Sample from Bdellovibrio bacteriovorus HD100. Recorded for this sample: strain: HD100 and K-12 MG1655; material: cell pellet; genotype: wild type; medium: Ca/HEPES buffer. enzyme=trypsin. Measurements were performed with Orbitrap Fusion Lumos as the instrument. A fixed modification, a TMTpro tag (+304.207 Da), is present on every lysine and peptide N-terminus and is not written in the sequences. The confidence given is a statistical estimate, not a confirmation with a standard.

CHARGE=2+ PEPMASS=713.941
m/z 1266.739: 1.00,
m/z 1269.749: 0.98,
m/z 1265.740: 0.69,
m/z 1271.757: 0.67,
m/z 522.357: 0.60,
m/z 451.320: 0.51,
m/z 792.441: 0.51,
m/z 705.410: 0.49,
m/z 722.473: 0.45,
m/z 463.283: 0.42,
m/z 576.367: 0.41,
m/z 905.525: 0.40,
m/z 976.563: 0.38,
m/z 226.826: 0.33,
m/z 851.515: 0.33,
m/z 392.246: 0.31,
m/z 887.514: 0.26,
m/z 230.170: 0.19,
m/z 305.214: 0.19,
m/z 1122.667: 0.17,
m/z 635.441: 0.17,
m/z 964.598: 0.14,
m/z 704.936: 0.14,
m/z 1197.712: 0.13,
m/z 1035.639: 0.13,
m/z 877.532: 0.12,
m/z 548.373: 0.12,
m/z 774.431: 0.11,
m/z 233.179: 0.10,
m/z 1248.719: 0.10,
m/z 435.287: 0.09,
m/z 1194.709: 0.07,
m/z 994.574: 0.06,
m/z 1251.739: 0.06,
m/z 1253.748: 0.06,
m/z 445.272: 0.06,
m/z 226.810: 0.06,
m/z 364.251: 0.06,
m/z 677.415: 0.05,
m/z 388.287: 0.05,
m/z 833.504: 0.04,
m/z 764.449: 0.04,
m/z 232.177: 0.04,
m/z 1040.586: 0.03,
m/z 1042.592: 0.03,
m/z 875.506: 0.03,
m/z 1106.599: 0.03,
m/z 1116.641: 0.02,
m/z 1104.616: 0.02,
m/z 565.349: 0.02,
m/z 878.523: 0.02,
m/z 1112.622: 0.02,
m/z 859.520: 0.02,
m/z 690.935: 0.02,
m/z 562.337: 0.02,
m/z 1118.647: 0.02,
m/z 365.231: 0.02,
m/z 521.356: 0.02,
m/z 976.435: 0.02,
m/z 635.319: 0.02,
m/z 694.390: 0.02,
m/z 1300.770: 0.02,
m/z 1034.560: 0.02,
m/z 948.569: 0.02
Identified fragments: 522.357 y2, 451.320 y1, 792.441 b5, 705.410 b4, 722.473 y4, 463.283 b2, 576.367 b3, 905.525 b6, 976.563 b7, 851.515 y5, 392.246 b1, 887.514 b6-H2O, 305.214 whole tag, 635.441 y3, 964.598 y6, 704.936 parent-H2O²⁺, 1035.639 y7, 877.532 a6, 548.373 a3, 774.431 b5-H2O, 435.287 a2, 445.272 b2-H2O, 364.251 a1, 677.415 a4, 833.504 y5-H2O, 764.449 a5, 948.569 a7
What it could be: {"SAIESIAK": "99%"}
Modifications: only the fixed ones
Molecular formula: C51[13C]14H113N11[15N]4O19
Calculated monoisotopic mass: 1425.8688 Da
Matched intensity: 56%
Cleavages seen: 7 of 7
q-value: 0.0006
Neutral mass: 1425.867 Da
Order not fixed by the main ion series: none